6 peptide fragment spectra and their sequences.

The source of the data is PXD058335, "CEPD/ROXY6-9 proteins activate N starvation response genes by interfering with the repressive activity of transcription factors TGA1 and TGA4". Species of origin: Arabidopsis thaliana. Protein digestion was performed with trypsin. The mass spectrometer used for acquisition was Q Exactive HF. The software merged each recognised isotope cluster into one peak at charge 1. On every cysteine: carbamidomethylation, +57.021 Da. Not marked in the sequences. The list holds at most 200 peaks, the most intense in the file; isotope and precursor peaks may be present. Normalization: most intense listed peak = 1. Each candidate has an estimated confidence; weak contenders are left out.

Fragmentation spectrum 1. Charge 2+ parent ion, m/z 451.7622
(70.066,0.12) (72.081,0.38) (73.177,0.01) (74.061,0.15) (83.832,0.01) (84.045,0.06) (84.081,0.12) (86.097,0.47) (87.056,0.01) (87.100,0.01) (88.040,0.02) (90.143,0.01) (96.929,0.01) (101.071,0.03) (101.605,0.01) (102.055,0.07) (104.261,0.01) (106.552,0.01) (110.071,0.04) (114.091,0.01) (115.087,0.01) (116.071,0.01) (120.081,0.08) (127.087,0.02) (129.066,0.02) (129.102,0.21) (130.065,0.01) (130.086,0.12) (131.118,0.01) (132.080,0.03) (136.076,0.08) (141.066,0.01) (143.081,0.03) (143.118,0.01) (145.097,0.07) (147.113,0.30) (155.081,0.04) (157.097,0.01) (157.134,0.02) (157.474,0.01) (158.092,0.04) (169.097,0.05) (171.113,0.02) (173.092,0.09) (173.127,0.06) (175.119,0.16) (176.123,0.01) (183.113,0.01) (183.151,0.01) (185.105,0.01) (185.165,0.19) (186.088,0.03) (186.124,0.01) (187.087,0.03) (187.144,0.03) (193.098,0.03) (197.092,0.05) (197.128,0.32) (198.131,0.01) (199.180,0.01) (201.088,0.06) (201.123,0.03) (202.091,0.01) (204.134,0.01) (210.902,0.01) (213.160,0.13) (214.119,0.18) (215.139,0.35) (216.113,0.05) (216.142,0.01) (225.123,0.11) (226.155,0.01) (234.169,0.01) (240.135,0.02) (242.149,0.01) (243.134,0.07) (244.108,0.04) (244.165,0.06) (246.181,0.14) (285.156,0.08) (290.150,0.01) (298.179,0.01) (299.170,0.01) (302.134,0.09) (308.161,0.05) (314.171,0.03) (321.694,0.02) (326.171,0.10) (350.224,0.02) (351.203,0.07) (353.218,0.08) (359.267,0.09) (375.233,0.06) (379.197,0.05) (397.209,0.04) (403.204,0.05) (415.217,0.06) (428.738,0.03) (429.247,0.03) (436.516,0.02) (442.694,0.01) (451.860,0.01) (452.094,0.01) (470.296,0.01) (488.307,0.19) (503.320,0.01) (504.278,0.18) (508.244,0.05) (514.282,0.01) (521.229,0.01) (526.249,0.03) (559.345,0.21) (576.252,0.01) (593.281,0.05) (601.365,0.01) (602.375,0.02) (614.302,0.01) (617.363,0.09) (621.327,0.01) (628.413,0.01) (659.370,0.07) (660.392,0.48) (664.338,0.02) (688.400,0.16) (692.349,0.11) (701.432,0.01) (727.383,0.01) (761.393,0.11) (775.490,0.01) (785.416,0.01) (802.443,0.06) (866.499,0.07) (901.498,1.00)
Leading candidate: ELTAEIVK 0.99
Mass error: -2.4 ppm; Explained intensity: 43%; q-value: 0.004; Order not shown by the fragments: E1-L2
Ions assigned:
  72.081 V immonium
  74.061 T immonium
  84.045 E-H2O immonium
  84.081 K-NH3 immonium
  86.097 L/I immonium
  87.100 L/I immonium iso1
  102.055 a1
  129.102 y1-H2O
  130.086 y1-NH3
  147.113 y1
  215.139 a2
  216.142 a2 iso1
  225.123 b2-H2O
  243.134 b2
  246.181 y2
  302.134 internal-TAE
  314.171 internal-AEI
  321.694 y6-H2O^2+
  326.171 b3-H2O
  359.267 y3
  397.209 b4-H2O
  415.217 b4
  470.296 y4-H2O
  488.307 y4
  526.249 b5-H2O
  559.345 y5
  660.392 y6

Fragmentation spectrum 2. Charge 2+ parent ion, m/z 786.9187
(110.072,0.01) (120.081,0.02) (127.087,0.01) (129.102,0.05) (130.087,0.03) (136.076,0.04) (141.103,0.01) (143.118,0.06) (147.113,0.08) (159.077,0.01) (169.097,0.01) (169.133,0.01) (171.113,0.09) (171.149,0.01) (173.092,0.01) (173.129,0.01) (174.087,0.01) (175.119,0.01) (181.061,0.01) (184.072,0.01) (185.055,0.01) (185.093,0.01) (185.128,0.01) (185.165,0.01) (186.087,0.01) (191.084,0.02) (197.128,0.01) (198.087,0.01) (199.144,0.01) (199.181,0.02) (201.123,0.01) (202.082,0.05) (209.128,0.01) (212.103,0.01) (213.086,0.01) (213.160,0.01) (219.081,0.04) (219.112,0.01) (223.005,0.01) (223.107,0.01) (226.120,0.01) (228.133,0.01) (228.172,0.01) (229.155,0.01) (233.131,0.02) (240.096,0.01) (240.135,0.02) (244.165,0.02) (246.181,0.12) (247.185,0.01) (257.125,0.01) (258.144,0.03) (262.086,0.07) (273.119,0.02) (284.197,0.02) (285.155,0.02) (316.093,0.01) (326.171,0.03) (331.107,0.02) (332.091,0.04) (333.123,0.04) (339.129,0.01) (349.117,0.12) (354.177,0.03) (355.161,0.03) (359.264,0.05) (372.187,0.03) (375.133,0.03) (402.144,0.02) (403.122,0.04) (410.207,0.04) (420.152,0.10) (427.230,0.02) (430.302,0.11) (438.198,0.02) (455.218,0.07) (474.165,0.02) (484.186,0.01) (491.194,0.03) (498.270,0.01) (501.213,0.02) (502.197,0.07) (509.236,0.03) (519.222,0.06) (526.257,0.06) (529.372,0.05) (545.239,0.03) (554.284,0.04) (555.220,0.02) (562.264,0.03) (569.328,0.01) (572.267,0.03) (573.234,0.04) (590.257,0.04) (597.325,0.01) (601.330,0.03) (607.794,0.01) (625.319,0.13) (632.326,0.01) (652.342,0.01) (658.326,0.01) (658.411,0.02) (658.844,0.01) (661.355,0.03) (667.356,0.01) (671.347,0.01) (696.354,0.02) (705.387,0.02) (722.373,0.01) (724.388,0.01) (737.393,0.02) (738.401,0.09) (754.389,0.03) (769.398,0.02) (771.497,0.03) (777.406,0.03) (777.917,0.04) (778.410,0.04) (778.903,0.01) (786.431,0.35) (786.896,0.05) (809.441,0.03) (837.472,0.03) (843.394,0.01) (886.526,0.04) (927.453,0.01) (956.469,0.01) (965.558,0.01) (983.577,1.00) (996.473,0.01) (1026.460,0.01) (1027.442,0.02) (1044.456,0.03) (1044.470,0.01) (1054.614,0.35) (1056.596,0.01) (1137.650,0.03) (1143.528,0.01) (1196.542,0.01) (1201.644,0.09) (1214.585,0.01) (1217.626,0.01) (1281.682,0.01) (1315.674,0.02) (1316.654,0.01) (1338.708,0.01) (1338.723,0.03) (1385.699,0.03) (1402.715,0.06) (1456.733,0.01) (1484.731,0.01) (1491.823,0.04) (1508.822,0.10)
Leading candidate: VASNM(+15.99)APDLEVAIVK 0.99
Mass error: -0.0 ppm; Explained intensity: 67%; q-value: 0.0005; Order not shown by the fragments: none
Ions assigned:
  129.102 y1-H2O
  130.087 y1-NH3
  141.103 internal-AP-CO
  143.118 a2
  147.113 y1
  159.077 internal-AS
  169.097 internal-AP
  171.113 b2
  174.087 internal-SN-CO
  184.072 internal-SN-H2O
  185.093 internal-PD-CO
  185.128 internal-AI
  185.165 internal-IV-CO
  191.084 internal-M(+15.99)A-CO
  202.082 internal-SN
  213.086 internal-PD
  213.160 internal-IV
  219.081 internal-M(+15.99)A
  228.172 y2-H2O
  229.155 y2-NH3
  240.135 b3-H2O
  246.181 y2
  247.185 y2 iso1
  258.144 b3
  262.086 internal-NM(+15.99)
  273.119 internal-ASN
  284.197 internal-VAI
  326.171 internal-PDL
  331.107 internal-SNM(+15.99)-H2O
  333.123 internal-NM(+15.99)A
  349.117 internal-SNM(+15.99)
  354.177 b4-H2O
  355.161 b4-NH3
  359.264 y3
  372.187 b4
  420.152 internal-ASNM(+15.99)
  430.302 y4
  501.213 b5-H2O
  502.197 b5-NH3
  519.222 b5
  529.372 y5
  554.284 internal-PDLEV
  562.264 a6
  569.328 y11-CH4SO^2+
  573.234 b6-NH3
  590.257 b6
  601.330 y11^2+
  625.319 internal-PDLEVA
  658.411 y6
  705.387 y14-CH4SO^2+
  737.393 y14^2+
  771.497 y7
  777.917 prec-H2O^2+
  778.410 prec-NH3^2+
  886.526 y8
  965.558 y9-H2O
  983.577 y9
  1026.460 b10-H2O
  1027.442 b10-NH3
  1044.470 b10
  1054.614 y10
  1137.650 y11-CH4SO
  1143.528 b11
  1201.644 y11
  1214.585 b12
  1315.674 y12
  1338.723 y13-CH4SO
  1385.699 y13-NH3
  1402.715 y13
  1456.733 y14-NH3

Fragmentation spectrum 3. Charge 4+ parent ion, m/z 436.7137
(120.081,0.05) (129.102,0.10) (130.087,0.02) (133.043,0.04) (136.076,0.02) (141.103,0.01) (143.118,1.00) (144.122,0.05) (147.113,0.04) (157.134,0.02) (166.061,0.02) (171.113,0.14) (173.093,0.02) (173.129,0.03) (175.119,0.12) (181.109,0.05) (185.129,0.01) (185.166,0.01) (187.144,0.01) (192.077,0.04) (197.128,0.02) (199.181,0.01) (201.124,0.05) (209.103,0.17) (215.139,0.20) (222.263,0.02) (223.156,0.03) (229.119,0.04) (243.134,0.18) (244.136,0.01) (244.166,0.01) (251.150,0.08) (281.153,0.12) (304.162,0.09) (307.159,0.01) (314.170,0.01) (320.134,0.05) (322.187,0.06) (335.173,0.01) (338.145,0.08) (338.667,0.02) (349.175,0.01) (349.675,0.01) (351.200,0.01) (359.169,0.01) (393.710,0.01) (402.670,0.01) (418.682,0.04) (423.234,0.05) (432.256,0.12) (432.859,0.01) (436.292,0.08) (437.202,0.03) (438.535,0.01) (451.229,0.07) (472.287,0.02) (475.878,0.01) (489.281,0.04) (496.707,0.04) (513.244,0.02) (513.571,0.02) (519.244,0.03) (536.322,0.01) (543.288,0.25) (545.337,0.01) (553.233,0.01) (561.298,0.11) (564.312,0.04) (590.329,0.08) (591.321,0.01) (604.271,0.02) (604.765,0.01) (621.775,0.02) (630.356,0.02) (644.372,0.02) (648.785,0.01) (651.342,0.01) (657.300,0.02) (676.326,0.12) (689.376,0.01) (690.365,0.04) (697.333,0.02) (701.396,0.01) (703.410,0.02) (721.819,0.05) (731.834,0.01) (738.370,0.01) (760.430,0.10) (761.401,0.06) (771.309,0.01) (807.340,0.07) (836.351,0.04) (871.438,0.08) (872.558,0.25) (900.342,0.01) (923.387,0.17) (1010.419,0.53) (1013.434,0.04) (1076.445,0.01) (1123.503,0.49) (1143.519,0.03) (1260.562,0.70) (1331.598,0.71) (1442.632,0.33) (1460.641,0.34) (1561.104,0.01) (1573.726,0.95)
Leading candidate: GILEAHLSSCDEKER 0.99
Mass error: -0.0 ppm; Explained intensity: 80%; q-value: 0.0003; Order not shown by the fragments: G1-I2
Ions assigned:
  133.043 C(cam) immonium
  143.118 a2
  144.122 a2 iso1
  171.113 b2
  173.129 internal-LS-CO
  175.119 y1
  181.109 internal-AH-CO
  201.124 internal-LS
  209.103 internal-AH
  215.139 internal-LE-CO
  223.156 internal-HL-CO
  243.134 internal-LE
  244.136 internal-LE iso1
  251.150 internal-HL
  281.153 y4^2+
  304.162 y2
  314.170 internal-LEA
  320.134 internal-EAH-H2O
  322.187 internal-AHL
  338.145 internal-EAH
  338.667 y5^2+
  418.682 y6^2+
  432.256 y3
  451.229 internal-LEAH
  496.707 y8-H2O^2+
  543.288 y4-H2O
  561.298 y4
  621.775 y10-H2O^2+
  657.300 y11-H2O^2+
  676.326 y5
  721.819 y12-H2O^2+
  836.351 y6
  923.387 y7
  1010.419 y8
  1123.503 y9
  1260.562 y10
  1331.598 y11
  1442.632 y12-H2O
  1460.641 y12
  1573.726 y13

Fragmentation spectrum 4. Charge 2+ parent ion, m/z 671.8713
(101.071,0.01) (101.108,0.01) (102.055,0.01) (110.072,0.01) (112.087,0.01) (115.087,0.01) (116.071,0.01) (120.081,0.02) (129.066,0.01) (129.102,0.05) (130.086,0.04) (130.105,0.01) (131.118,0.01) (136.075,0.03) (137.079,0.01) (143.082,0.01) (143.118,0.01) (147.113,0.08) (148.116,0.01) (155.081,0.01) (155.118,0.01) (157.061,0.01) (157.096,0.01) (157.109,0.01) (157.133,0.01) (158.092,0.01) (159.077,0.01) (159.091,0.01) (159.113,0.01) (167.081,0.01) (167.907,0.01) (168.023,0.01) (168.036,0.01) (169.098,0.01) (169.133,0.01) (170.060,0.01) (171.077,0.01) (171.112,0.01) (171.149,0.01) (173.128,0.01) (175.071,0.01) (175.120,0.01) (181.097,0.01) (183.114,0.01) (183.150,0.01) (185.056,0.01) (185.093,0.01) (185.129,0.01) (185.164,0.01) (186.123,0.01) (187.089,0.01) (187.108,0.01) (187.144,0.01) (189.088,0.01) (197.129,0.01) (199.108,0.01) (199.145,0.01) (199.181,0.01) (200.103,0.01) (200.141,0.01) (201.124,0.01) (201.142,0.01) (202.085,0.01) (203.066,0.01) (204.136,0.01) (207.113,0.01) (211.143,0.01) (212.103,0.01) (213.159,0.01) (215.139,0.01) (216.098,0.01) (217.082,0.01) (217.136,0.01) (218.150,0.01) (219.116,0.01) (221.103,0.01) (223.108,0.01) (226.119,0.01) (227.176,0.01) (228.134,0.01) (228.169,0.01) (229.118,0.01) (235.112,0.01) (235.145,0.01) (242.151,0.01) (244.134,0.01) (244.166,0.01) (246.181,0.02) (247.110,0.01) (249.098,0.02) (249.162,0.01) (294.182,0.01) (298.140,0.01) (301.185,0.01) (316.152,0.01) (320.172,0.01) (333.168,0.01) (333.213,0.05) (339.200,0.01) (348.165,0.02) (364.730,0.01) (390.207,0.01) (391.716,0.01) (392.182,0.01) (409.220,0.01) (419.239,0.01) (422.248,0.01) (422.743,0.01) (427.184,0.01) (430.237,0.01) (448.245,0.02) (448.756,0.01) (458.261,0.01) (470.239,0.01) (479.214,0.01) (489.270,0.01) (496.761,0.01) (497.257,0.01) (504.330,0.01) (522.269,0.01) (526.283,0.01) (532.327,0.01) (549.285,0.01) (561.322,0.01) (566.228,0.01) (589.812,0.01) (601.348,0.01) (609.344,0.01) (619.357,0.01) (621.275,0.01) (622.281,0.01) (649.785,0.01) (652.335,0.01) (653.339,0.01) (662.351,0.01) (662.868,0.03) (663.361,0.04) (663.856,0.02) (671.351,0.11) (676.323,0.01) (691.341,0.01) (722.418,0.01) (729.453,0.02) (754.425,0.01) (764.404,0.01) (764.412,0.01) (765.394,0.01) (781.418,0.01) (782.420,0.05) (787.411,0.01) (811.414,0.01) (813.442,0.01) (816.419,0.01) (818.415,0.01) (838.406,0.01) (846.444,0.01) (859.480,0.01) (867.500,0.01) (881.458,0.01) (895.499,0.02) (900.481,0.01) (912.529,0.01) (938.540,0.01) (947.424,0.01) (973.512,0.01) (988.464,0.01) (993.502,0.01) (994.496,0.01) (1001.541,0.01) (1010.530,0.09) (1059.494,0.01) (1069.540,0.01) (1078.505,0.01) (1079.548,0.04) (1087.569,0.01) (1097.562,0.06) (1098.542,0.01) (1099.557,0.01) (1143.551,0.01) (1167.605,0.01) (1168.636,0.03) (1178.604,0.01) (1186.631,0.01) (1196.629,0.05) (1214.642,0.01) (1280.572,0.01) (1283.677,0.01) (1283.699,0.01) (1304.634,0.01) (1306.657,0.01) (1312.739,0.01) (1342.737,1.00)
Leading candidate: RVYLSYLDSVK 0.99
Mass error: -0.9 ppm; Explained intensity: 75%; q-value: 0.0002; Order not shown by the fragments: none
Ions assigned:
  101.108 K immonium
  112.087 R-NH3 immonium
  129.102 y1-H2O
  130.086 y1-NH3
  130.105 y1-H2O iso1
  136.075 Y immonium
  137.079 Y immonium iso1
  147.113 y1
  148.116 y1 iso1
  228.169 y2-H2O
  246.181 y2
  298.140 internal-LDS-H2O
  316.152 internal-LDS
  333.213 y3
  391.716 b6^2+
  392.182 internal-YLD
  419.239 b3
  479.214 internal-SYLD
  496.761 b8-H2O^2+
  497.257 b8-NH3^2+
  504.330 a4
  532.327 b4
  549.285 b9^2+
  561.322 y5
  589.812 b10-H2O^2+
  601.348 b5-H2O
  619.357 b5
  662.868 prec-H2O^2+
  663.361 prec-NH3^2+
  754.425 a6
  764.412 b6-H2O
  765.394 b6-NH3
  782.420 b6
  811.414 y7
  895.499 b7
  993.502 b8-NH3
  1010.530 b8
  1079.548 b9-H2O
  1087.569 y9
  1097.562 b9
  1168.636 a10
  1186.631 y10
  1196.629 b10
  1342.737 prec

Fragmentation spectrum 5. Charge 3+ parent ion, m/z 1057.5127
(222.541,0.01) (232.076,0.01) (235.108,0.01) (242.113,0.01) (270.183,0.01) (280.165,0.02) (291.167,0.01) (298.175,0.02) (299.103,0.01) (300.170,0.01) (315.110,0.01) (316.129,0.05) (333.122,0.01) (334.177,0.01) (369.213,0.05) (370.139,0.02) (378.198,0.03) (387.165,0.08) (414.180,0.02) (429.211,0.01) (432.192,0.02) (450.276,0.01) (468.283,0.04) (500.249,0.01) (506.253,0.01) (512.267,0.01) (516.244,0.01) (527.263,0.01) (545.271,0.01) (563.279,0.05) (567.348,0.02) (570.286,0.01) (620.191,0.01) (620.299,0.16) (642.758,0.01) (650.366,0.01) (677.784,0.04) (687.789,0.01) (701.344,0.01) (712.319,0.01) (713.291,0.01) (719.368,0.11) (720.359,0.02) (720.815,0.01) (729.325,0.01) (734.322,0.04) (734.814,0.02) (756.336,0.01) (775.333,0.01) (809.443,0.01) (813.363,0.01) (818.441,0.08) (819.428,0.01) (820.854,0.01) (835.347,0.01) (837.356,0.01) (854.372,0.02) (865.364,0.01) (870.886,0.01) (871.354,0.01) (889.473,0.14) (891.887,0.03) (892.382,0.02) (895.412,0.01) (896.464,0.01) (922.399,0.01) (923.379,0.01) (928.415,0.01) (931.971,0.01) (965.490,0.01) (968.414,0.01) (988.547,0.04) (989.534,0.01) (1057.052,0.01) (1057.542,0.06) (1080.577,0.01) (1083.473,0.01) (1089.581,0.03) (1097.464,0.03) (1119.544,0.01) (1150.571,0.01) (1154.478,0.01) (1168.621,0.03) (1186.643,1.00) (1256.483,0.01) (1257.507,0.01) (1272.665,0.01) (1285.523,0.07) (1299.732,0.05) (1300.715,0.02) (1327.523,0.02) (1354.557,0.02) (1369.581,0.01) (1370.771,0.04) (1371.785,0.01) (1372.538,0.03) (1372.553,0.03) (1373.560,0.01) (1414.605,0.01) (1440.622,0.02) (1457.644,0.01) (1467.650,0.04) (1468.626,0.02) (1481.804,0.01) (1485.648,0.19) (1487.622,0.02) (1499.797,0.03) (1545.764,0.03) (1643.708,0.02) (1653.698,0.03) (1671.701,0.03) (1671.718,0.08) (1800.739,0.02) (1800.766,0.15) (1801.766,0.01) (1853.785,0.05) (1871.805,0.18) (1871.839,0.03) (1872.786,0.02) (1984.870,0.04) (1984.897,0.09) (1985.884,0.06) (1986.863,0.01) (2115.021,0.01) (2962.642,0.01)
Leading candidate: ACTVLGDHGGEGMSLWEALPTVAVVGGQSSGK 0.99
Mass error: -0.3 ppm; Explained intensity: 82%; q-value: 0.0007; Protein match: Phragmoplastin DRP1C (DRP1C, Q8LF21); Organism: Arabidopsis thaliana; Order not shown by the fragments: A1-C2, G6-H8, S30-K32
Ions assigned:
  232.076 b2
  270.183 internal-VLG
  280.165 internal-PTV-H2O
  291.167 y3
  298.175 internal-PTV
  300.170 internal-LW
  315.110 b3-H2O
  316.129 internal-WE
  333.122 b3
  369.213 internal-PTVA
  378.198 y4
  387.165 internal-WEA
  414.180 b4-H2O
  429.211 internal-LWE
  432.192 b4
  468.283 internal-PTVAV
  500.249 internal-LWEA
  506.253 y5
  516.244 internal-SLWE
  527.263 b5-H2O
  545.271 b5
  563.279 y6
  567.348 internal-PTVAVV
  620.299 y7
  650.366 y14^2+
  677.784 b14-H2O^2+
  701.344 y8-H2O
  719.368 y8
  734.322 b15-H2O^2+
  818.441 y9
  854.372 b8
  889.473 y10
  891.887 b17-H2O^2+
  892.382 b17-H2O^2+ iso1
  968.414 b10
  988.547 y11
  1089.581 y12
  1097.464 b11
  1150.571 y24-NH3^2+
  1154.478 b12
  1168.621 y13-H2O
  1186.643 y13
  1285.523 b13
  1299.732 y14
  1354.557 b14-H2O
  1370.771 y15
  1371.785 y15 iso1
  1372.553 b14
  1373.560 b14 iso1
  1457.644 a15
  1467.650 b15-H2O
  1481.804 y16-H2O
  1485.648 b15
  1499.797 y16
  1653.698 b16-H2O
  1671.718 b16
  1800.766 b17
  1801.766 b17 iso1
  1853.785 b18-H2O
  1871.805 b18
  1984.897 b19
  1985.884 b19 iso1

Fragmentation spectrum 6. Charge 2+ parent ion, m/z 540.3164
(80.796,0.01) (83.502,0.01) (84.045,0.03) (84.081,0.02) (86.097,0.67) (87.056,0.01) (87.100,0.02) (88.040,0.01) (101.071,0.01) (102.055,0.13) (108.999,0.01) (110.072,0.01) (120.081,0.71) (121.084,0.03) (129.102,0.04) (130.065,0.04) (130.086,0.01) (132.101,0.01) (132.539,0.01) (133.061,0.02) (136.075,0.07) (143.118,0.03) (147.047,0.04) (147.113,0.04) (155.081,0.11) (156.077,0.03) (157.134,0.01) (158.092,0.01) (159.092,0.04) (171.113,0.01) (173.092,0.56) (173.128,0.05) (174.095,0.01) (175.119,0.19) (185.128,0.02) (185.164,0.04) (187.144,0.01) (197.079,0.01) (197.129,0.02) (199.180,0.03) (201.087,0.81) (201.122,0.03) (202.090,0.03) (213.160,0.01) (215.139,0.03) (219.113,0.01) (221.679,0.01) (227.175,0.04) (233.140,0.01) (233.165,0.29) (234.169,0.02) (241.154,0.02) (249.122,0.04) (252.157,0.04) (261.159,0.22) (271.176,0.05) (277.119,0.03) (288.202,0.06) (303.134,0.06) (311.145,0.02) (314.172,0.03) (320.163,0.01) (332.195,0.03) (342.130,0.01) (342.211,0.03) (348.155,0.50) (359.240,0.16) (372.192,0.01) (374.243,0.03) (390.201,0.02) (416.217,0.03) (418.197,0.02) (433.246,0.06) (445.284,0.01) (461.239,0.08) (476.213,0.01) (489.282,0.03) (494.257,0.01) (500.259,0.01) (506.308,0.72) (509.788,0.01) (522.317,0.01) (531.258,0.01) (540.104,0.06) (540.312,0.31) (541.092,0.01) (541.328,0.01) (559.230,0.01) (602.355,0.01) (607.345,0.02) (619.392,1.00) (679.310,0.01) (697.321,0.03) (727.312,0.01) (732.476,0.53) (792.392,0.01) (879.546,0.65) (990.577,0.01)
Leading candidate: AEFLLFALR 0.99
Mass error: +0.7 ppm; Explained intensity: 86%; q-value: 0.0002; Order not shown by the fragments: A1-E2
Ions assigned:
  84.045 E-H2O immonium
  86.097 L/I immonium
  87.100 L/I immonium iso1
  102.055 E immonium
  120.081 F immonium
  121.084 F immonium iso1
  157.134 internal-AL-CO
  158.092 y1-NH3
  173.092 a2
  174.095 a2 iso1
  175.119 y1
  185.128 internal-AL
  199.180 internal-LL-CO
  201.087 b2
  202.090 b2 iso1
  219.113 internal-FA
  227.175 internal-LL
  233.165 internal-FL-CO
  234.169 internal-FL-CO iso1
  249.122 internal-EF-CO
  261.159 internal-FL
  271.176 y2-NH3
  277.119 internal-EF
  288.202 y2
  320.163 a3
  332.195 internal-LFA
  342.211 y3-NH3
  348.155 b3
  359.240 y3
  372.192 internal-EFL-H2O
  374.243 internal-FLL
  390.201 internal-EFL
  433.246 a4
  445.284 internal-LLFA
  461.239 b4
  489.282 y4-NH3
  506.308 y4
  540.312 prec^2+
  619.392 y5
  732.476 y6
  879.546 y7
  990.577 y8-H2O